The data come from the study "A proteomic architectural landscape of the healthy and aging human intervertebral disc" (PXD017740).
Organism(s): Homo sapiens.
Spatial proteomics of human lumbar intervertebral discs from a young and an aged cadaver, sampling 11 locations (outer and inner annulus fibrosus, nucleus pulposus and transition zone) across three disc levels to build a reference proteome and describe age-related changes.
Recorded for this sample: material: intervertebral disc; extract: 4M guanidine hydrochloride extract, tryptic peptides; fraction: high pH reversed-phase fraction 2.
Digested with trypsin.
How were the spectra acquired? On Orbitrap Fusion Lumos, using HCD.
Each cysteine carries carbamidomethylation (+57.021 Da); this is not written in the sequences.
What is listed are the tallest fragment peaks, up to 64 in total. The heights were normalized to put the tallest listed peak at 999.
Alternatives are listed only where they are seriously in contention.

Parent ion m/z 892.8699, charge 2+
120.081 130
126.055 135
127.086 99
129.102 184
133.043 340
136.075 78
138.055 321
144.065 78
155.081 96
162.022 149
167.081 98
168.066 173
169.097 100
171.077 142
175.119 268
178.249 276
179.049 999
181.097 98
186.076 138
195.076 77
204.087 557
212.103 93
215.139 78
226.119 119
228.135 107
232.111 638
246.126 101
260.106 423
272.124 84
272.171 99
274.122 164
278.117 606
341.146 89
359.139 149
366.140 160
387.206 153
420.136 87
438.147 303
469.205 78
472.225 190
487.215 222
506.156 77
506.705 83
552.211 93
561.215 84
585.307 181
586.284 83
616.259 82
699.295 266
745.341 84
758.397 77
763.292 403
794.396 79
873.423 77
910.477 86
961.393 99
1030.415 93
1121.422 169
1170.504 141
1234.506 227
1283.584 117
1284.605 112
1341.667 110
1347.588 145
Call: KENDEM[Oxidation]PTCLLCVC
ID confidence: firm
PTMs: oxidation on M6; Formula: C70H117N19O27S4; Monoisotopic mass: 1783.7249 Da; Precursor error: +0.2 ppm; Intensity explained: 50%; Backbone bonds with an ion: 9 of 13; Termini: one end was not made by the enzyme
Fragment ions: 179.05 -> y1 +C; 278.12 -> y2 +V; 438.15 -> y3 +C; 487.22 -> b4; 616.26 -> b5 +E; 763.29 -> b6 +M[Oxidation]; 961.39 -> b8 +PT; 1121.42 -> b9 +C; 561.22 -> b9 2+; 1234.51 -> b10 +L; 1347.59 -> b11 +L; 260.11 -> y2-H2O; 420.14 -> y3-H2O; 469.21 -> b4-H2O; 699.30 -> b6-CH4SO; 552.21 -> b9-H2O 2+; 1170.50 -> b10-CH4SO; 1283.58 -> b11-CH4SO; 359.14 -> int PTC; 387.21 -> int CLL; 472.23 -> int PTCL; 506.16 -> int NDEM[Oxidation]; 585.31 -> int PTCLL; 745.34 -> int PTCLLC; 133.04 -> immonium C(cam)